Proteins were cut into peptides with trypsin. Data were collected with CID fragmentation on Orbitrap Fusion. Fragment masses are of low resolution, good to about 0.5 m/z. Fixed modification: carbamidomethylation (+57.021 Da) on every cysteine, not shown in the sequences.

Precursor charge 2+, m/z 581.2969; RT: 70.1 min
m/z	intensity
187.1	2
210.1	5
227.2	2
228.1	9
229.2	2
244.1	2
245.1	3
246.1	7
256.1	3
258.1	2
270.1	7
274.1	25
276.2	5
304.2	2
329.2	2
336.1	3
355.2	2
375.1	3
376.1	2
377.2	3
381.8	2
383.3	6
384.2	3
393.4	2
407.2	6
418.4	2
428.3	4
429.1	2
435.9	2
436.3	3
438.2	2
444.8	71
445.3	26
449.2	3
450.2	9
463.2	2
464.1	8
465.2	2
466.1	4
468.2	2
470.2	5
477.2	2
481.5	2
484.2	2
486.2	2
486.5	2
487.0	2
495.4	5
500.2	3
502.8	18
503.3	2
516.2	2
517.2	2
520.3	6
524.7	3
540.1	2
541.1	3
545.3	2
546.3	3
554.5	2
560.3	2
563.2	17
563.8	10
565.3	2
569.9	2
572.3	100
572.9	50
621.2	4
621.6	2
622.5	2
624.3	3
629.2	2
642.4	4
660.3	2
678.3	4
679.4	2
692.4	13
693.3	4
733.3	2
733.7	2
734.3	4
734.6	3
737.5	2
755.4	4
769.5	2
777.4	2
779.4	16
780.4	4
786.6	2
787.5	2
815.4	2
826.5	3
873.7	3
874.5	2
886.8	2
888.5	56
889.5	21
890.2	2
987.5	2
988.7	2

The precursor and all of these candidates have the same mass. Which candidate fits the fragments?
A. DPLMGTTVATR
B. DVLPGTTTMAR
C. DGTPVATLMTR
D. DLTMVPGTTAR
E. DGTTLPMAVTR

Option: C; peptide: DGTPVATLMTR. For the b and y ions, the match counts are 6 for A, 4 for B, 15 for C, 5 for D and 9 for E.

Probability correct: 99%
Peaks accounted for:
246.1: a3
256.1: b3-H2O
274.1: b3
276.2: y2
407.2: y3
444.8: y8++
470.2: b5
503.3: y4-NH3
520.3: y4
572.3: precursor-H2O++
624.3: b7-H2O
642.4: b7
692.4: y6
693.3: y6 isotope
755.4: b8
888.5: y8
889.5: y8 isotope
987.5: b10
988.7: b10 isotope